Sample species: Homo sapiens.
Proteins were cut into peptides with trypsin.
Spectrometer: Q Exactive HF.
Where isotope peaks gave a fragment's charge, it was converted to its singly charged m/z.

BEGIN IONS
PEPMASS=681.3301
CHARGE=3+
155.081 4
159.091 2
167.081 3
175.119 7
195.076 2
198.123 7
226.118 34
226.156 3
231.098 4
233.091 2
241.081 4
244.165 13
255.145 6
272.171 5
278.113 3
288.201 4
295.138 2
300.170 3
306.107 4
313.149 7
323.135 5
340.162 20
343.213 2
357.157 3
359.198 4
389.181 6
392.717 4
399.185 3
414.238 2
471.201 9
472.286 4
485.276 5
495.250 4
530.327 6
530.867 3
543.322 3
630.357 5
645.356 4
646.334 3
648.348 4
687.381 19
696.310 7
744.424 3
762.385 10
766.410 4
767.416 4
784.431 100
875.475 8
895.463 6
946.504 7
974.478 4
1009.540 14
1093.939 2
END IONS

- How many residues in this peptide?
  Its length is 19 residues.

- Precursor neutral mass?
  2040.968 Da, the result of (m/z minus 1.00728) times 3.

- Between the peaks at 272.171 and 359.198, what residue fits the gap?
  The residue mass of serine (S) is 87.032, which matches the gap of 87.027.

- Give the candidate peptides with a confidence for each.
  NPQMPQYSSPQPGSALSPR (99%)

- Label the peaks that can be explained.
  175.12 = y(1), 272.17 = y(2), 359.20 = y(3), 472.29 = y(4), 543.32 = y(5), 630.36 = y(6), 687.38 = y(7), 784.43 = y(8), 392.72 = y(8)++, 1009.54 = y(10), 340.16 = b(3), 471.20 = b(4), 696.31 = b(6), 255.15 = y(2)-NH3, 766.41 = y(8)-H2O, 767.42 = y(8)-NH3, 895.46 = y(9)-NH3, 195.08 = b(2)-NH3, 323.14 = b(3)-NH3, 155.08 = PG internal, 198.12 = PQ-CO internal, 226.12 = PQ internal, 295.14 = SPQ-H2O internal, 313.15 = SPQ internal, 357.16 = PQM internal, 389.18 = PQY internal